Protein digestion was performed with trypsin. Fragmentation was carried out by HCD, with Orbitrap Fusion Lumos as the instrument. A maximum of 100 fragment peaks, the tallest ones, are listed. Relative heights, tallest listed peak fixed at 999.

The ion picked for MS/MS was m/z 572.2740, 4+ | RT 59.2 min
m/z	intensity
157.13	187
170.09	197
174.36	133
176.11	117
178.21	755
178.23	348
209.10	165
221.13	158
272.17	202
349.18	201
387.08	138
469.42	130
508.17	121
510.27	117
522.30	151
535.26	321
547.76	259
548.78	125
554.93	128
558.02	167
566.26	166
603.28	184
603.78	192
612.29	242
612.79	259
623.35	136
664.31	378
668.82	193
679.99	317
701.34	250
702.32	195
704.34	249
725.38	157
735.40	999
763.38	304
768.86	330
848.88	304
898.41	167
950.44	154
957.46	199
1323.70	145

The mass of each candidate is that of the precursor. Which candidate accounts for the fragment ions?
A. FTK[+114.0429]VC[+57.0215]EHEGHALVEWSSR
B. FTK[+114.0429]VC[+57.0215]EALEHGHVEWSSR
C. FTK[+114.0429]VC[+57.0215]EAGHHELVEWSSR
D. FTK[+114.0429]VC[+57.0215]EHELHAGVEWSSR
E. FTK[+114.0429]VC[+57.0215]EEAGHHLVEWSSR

FTK[+114.0429]VC[+57.0215]EALEHGHVEWSSR, listed as B. b and y ion matches: 10 for A, 15 for B, 12 for C, 10 for D and 10 for E.

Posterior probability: 99%
Assignments: y5 at 664.31, y13^2+ at 768.86, y4 at 535.26, y16^3+ at 679.99, y6 at 763.38, y14^2+ at 848.88, y10^2+ iso1 at 612.79, y9^2+ at 547.76, y12^2+ at 704.34, y10^2+ at 612.29, y3 at 349.18, y8 at 957.46, y11^2+ at 668.82, y10-18^2+ iso1 at 603.78, y10-18^2+ at 603.28, y15^2+ at 898.41, y14^3+ at 566.26, a2 at 221.13, b7 at 950.44